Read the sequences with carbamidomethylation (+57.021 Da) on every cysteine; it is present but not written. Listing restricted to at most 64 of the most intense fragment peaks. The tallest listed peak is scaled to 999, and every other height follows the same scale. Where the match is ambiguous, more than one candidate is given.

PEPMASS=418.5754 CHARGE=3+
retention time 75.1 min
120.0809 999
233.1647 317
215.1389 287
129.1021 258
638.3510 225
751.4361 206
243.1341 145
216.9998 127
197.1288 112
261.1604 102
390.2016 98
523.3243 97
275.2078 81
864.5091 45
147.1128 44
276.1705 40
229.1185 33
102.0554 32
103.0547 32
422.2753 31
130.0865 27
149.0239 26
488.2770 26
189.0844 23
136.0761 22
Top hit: FLEIIDTFKK
Match probability: 99%
PTMs: none; Formula: C61H96N12O16; Calculated mass: 1252.7067 Da; Precursor error: -1.9 ppm; Share of listed intensity explained: 89%; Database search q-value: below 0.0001; Protein: GIY-YIG nuclease family protein (IGS65_004890, A0AAX1JZ45); Precursor neutral mass: 1252.704 Da
Ions assigned: 120.0809: F immonium, 233.1647: a_2, 215.1389: int. LE-CO, 129.1021: y_1-H2O, 638.3510: y_5, 751.4361: y_6, 243.1341: int. LE, 261.1604: b_2, 390.2016: b_3, 523.3243: y_4, 275.2078: y_2, 147.1128: y_1, 276.1705: int. FK, 229.1185: int. ID, 102.0554: E immonium, 422.2753: y_3, 130.0865: y_1-NH3, 488.2770: y_8-H2O++

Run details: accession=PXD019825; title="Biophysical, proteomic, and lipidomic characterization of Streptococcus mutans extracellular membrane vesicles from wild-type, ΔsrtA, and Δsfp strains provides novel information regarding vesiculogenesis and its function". The sample was obtained from Streptococcus mutans serotype C. Sample conditions: material: cytoplasmic membrane; medium: Terleckyj defined medium; genotype: sfp deletion. Digested with trypsin. MS instrument: Q Exactive HF.